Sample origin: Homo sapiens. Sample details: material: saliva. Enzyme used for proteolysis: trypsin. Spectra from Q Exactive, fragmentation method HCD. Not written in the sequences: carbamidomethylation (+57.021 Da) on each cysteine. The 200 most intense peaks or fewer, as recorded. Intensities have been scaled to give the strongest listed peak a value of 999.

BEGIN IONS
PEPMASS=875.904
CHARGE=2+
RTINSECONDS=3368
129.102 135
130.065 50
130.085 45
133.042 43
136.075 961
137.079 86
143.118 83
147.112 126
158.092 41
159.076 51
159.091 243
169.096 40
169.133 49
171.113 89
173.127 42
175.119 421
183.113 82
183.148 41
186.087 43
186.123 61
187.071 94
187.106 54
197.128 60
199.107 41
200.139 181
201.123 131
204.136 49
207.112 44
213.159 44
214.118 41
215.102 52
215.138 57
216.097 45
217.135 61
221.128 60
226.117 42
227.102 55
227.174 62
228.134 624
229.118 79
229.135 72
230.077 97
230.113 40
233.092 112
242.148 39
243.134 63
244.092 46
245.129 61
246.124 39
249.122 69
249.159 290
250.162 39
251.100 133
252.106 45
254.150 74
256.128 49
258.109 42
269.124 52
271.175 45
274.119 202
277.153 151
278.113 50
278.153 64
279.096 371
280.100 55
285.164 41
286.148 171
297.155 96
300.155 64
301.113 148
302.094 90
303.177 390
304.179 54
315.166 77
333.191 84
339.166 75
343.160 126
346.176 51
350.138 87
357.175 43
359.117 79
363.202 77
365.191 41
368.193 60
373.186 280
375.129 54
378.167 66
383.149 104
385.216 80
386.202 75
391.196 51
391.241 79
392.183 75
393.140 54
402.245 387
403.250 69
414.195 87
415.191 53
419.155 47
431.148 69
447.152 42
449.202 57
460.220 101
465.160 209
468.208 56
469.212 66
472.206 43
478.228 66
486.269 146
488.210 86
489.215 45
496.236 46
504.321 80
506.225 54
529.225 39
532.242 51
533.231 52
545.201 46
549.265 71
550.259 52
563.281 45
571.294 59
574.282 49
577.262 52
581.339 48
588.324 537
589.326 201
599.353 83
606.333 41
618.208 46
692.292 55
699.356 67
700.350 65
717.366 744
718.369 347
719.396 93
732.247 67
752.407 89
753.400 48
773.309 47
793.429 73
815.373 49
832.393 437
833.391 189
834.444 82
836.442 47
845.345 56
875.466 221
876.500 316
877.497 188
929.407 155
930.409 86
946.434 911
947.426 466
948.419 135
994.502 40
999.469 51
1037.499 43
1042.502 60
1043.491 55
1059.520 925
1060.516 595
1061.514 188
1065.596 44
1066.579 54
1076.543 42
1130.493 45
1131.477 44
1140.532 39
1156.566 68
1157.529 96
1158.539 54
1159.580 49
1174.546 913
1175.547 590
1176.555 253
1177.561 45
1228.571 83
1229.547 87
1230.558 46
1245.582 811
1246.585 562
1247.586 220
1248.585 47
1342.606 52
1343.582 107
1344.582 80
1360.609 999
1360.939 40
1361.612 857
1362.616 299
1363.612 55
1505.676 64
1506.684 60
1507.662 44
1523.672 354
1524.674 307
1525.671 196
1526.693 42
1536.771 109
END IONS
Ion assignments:
- y1, 175.119
- y2, 303.177
- y3, 402.245
- y4, 588.324
- y5, 717.366
- y6, 832.393
- y7, 946.434
- y8, 1059.520
- y9, 1174.546
- y10, 1245.582
- y11, 1360.609
- y12, 1523.672
- b3, 228.134
- b4, 391.196
- b5, 506.225
- b6, 577.262
- b7, 692.292
- y1-NH3, 158.092
- y2-H2O, 285.164
- y2-NH3, 286.148
- y3-NH3, 385.216
- y4-NH3, 571.294
- y5-H2O, 699.356
- y6-NH3, 815.373
- y7-NH3, 929.407
- y8-NH3, 1042.502
- y9-NH3, 1157.529
- y11-H2O, 1342.606
- y11-NH3, 1343.582
- b4-H2O, 373.186
- b5-H2O, 488.210
- a3, 200.139
- a4, 363.202
- a5, 478.228
- a6, 549.265
- internal GI-CO, 143.118
- internal DA-CO, 159.076
- internal GI, 171.113
- internal DA, 187.071
- internal DL-CO, 201.123
- internal DL, 229.118
- internal ND, 230.077
- internal IY-CO, 249.159
- internal YD-CO, 251.100
- internal IY, 277.153
- internal YD, 279.096
- internal ADL, 300.155
- internal DLN, 343.160
- internal NDE, 359.117
- internal IYD, 392.183
- internal ADLN, 414.195
- internal GIYD, 449.202
- internal YDAD, 465.160
- internal LNDE, 472.206
- internal NDEW, 545.201
- Y immonium, 136.075
- W immonium, 159.091
- Y immonium iso1, 137.079
- b3 iso1, 229.135
- internal IY-CO iso1, 250.162
- internal YD-CO iso1, 252.106
- internal YD iso1, 280.100
- y2 iso1, 304.179
- y3 iso1, 403.250
- b5-H2O iso1, 489.215
- y4 iso1, 589.326
- y5 iso1, 718.369
- y6 iso1, 833.391
- y7-NH3 iso1, 930.409
- y8 iso1, 1060.516
- y8 iso2, 1061.514
- y9-NH3 iso1, 1158.539
- y9 iso1, 1175.547
- y9 iso2, 1176.555
- y9 iso3, 1177.561
- y10 iso1, 1246.585
- y10 iso2, 1247.586
- y10 iso3, 1248.585
- y11-NH3 iso1, 1344.582
- y11 iso1, 1361.612
- y11 iso2, 1362.616
- y11 iso3, 1363.612
- y12 iso1, 1524.674
- y12 iso2, 1525.671
Sequence: GGIYDADLNDEWVQR (confidence 0.99)
Modified residues: none
Calculated monoisotopic mass: 1749.7958 Da
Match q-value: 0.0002
Organism: Homo sapiens
Neutral mass: 1749.793 Da
Cleavage: one end was not made by the enzyme
Order taken from the database: G1-I3